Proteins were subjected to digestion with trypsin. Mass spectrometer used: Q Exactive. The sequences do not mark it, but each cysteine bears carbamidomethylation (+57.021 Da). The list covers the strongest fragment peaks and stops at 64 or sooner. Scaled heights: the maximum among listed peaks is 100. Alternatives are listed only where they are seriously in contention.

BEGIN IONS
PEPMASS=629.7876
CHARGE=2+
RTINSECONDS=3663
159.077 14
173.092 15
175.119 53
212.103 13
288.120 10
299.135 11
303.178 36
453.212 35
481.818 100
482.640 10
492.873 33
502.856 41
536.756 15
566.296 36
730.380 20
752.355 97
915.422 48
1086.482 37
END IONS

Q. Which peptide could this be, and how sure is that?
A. ATGNYGEIYDR (confidence 0.99)

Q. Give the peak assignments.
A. y1 = 175.119 | y3 = 453.212 | y4 = 566.296 | y6 = 752.355 | y7 = 915.422 | y9 = 1086.482 | b2 = 173.092 | b3-H2O = 212.103 | int(TG) = 159.077

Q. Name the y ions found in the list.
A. y1, y3, y4, y6, y7 and y9.

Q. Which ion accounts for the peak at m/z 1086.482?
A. The signal at m/z 1086.482 is annotated y9: the last 9 residues (GNYGEIYDR), charge 1+.